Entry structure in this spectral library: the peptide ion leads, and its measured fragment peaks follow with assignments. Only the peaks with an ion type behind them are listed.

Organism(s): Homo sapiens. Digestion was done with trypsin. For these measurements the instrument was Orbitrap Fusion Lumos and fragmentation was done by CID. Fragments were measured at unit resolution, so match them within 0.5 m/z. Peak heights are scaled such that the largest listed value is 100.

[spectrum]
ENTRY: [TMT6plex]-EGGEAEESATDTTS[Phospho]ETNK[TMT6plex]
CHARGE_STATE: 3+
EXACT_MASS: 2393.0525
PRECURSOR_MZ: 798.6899
mz	rel_int %	assignment
376.25	12	y1+
395.19	4	y5-H3PO4++
490.27	17	y2+
545.19	10	b9++ or y7++
586.90	3	b10-H2O++
591.29	19	y3+
595.77	9	b10++
644.38	8	b11-H2O++ or y9-H2O++
673.21	5	b5+
694.78	5	b12-H2O++
703.75	28	b12++
720.27	4	y4+
732.30	3	y11++
745.34	37	b13-H2O++
748.11	10	y12-H3PO4++
754.11	100	b13++
789.41	12	y5-H3PO4+
802.28	3	b6+
853.39	7	b15-H3PO4++
887.26	9	y5+
931.36	9	b7+
988.30	4	y6+
1089.36	12	y7+ or b9+
1190.32	6	b10+
1191.24	3	b10+ iso1
1305.58	11	y9+ or b11+
1406.53	5	b12+
Reliability: 95%

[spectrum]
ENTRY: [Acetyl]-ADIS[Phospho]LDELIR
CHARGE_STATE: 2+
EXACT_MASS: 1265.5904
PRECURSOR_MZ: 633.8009
mz	rel_int %	assignment
288.20	25	y2+
342.16	15	b3+
401.29	21	y3+
411.25	22	b4-H3PO4+
470.78	9	y8-H3PO4++
509.10	5	b4+
519.67	28	y8++
524.21	33	b5-H3PO4+
528.27	37	y9-H3PO4++
530.23	18	y4+
577.20	11	y9++
624.71	35	precursor-H2O++
645.25	64	y5+
737.14	8	b6+
758.36	11	y6+
827.40	9	y7-H3PO4+
866.19	18	b7+
881.38	4	b8-H3PO4+
925.31	54	y7+
979.33	42	b8+
1092.42	100	b9+
Reliability: 99%